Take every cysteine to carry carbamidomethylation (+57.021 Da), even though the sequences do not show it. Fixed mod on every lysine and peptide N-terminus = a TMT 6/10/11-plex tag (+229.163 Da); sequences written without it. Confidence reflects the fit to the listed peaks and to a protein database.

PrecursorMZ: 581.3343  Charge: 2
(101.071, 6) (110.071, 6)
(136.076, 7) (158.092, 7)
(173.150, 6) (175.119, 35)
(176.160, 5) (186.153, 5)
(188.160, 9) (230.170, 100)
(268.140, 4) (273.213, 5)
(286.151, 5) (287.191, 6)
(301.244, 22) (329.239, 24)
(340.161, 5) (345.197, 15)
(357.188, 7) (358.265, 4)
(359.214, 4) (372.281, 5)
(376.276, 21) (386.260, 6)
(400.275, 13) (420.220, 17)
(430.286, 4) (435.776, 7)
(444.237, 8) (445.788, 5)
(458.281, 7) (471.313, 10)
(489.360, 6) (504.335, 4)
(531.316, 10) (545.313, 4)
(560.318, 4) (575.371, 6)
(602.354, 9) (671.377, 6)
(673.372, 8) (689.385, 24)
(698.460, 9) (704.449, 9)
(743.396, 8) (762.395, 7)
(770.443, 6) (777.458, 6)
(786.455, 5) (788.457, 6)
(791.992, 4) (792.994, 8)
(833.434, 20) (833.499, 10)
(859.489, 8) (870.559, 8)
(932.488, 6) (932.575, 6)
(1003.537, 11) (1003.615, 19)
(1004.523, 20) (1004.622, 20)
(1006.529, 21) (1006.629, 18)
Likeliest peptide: VAAMSVAQR
Confidence: 99%
Modifications: only the fixed ones
Formula: C46[13C]4H89N14[15N]O14S
Error: +0.2 ppm
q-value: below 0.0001
Order not shown by the fragments: none
Interpreted peaks:
230.170 → cleaved tag
175.119 → y1
689.385 → b5
329.239 → b1
301.244 → a1
833.434 → y8
400.275 → b2
471.313 → b3
602.354 → b4
859.489 → b7
158.092 → y1-NH3
762.395 → y7
357.188 → y3-NH3
788.457 → b6
671.377 → b5-H2O
101.071 → Imm-Q
770.443 → b6-H2O
286.151 → y2-NH3
372.281 → a2
560.318 → y5

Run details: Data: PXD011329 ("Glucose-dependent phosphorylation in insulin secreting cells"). Sample from Rattus norvegicus. Experimental condition: strain: INS-1E; material: cell lysate; medium: Krebs-Ringer bicarbonate HEPES buffer; multiplexed conditions: high glucose 16.7 mM and low glucose 2.5 mM at 5, 30 and 60 min. Protease used: trypsin. The mass spectrometer used for acquisition was LTQ Orbitrap Elite.